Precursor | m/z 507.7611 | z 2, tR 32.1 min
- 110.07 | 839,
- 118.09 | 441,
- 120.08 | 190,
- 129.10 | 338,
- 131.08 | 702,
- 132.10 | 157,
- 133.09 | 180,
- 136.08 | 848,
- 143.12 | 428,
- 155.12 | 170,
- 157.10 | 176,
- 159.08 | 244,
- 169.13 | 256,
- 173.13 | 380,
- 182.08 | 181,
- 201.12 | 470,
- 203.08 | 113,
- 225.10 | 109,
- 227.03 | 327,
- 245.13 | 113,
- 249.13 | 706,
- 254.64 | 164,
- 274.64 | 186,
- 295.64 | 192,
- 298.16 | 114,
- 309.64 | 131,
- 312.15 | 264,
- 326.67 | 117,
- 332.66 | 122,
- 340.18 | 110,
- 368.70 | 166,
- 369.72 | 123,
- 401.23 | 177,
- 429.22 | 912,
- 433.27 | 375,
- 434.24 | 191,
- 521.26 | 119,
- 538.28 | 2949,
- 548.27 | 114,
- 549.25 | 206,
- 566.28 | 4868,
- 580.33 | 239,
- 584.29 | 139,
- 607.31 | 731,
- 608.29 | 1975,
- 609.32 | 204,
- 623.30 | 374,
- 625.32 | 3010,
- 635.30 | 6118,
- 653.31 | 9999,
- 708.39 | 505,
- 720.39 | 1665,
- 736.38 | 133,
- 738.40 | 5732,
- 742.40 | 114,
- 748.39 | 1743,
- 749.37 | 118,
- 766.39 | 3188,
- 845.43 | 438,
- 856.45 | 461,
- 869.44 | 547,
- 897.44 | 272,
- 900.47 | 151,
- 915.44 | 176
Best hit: SANRHSLMV [0.99]
Modified residues: none; Mass error: -0.0 ppm; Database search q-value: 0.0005; Taxon: Homo sapiens
Assignments: 118.09 y1; 249.13 y2; 742.40 y6; 856.45 y7; 159.08 b2; 429.22 b4; 566.28 b5; 653.31 b6; 766.39 b7; 897.44 b8; 548.27 b5-H2O; 549.25 b5-NH3; 274.64 b5-H2O++; 635.30 b6-H2O; 748.39 b7-H2O; 749.37 b7-NH3; 131.08 a2; 401.23 a4; 538.28 a5; 625.32 a6; 738.40 a7; 869.44 a8; 173.13 internal SL-CO; 201.12 internal SL; 225.10 internal HS; 245.13 internal LM; 110.07 imm H

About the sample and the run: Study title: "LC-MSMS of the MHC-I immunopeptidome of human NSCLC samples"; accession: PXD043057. Sample source (organism): Homo sapiens. Conditions of this sample: material: lung tumor tissue; clinical group: non-small cell lung carcinoma; extract: MHC class I immunoprecipitation (W6/32), eluted peptides. Measurement was carried out with no protease digestion. Acquisition instrument: orbitrap.